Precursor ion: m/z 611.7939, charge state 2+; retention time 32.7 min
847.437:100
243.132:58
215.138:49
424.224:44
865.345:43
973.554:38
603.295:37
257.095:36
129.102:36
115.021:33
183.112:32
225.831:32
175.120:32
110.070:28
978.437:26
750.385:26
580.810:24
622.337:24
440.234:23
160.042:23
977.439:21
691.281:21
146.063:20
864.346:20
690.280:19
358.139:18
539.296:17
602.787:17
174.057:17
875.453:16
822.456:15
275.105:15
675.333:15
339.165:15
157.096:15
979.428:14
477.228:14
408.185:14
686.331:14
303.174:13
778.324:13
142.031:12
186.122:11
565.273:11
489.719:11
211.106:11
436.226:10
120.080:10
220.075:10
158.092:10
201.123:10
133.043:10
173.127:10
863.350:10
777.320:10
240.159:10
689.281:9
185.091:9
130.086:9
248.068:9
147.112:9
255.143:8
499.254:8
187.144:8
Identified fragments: [(847.437, "y7"), (424.224, "y7^2"), (257.095, "b2-18"), (175.120, "y1"), (750.385, "y6"), (146.063, "a1"), (358.139, "b3-18"), (602.787, "p-18^2"), (174.057, "b1"), (275.105, "b2"), (565.273, "y4"), (436.226, "y3"), (120.080, "imm F"), (158.092, "y1-17")]
Top candidate: [Acetyl]-MTTPGKENFR (99%)
Modifications: acetylation on the N-terminus
Formula: C52H83N15O17S
Calculated mass: 1221.5812 Da
Intensity explained: 28%
Bonds covered: 7 of 9
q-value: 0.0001
Taxon: Homo sapiens

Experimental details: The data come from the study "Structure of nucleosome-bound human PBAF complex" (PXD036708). The sample was prepared from Homo sapiens. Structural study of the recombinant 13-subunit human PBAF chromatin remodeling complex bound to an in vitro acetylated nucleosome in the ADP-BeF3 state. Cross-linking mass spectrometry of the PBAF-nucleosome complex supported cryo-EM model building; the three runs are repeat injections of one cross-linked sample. Sample details: strain: Expi293F; material: purified recombinant PBAF complex bound to acetylated nucleosome; treatment: DSS cross-linking with ADP-BeF3. Digestion of the proteins employed trypsin. Spectra from Q Exactive, fragmentation method HCD.